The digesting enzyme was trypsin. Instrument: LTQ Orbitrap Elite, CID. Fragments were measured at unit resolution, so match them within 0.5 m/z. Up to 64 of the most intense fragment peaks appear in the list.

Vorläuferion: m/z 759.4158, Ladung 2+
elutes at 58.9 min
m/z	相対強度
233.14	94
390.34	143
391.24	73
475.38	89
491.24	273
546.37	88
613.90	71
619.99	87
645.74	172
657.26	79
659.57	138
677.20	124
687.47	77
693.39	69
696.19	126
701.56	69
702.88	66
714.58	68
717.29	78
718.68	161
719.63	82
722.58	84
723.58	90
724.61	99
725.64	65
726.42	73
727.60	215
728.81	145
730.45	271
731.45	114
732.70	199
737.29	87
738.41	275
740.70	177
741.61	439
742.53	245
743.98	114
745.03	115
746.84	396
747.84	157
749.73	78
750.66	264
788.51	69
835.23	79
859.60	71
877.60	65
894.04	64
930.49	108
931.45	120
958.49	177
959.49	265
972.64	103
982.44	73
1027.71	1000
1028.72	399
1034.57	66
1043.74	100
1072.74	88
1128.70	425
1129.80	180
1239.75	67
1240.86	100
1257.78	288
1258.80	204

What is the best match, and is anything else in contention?
M[+15.9949]IETPSIALANTIK - 99%

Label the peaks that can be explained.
[(1027.71, "y10"), (1128.70, "y11"), (1028.72, "y10 M+1"), (1257.78, "y12"), (491.24, "b4"), (730.45, "y7"), (750.66, "precursor-H2O 2+"), (1129.80, "y11 M+1"), (390.34, "b3"), (659.57, "y6"), (731.45, "y7 M+1"), (930.49, "y9"), (972.64, "b9"), (1043.74, "b10"), (233.14, "a2"), (475.38, "y4"), (546.37, "y5"), (657.26, "b6-H2O"), (859.60, "b8"), (788.51, "b7"), (1239.75, "y12-H2O")]

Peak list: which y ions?
y4, y5, y6, y7, y9, y10, y11 and y12.

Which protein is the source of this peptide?
Sodium:phosphate symporter (SAMEA1402366_01250, A0AB74R1N9), residues 329 to 342; it is shared, with other genes numbering 5.

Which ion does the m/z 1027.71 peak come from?
m/z 1027.71 is y10: the last 10 residues (PSIALANTIK), charge 1+.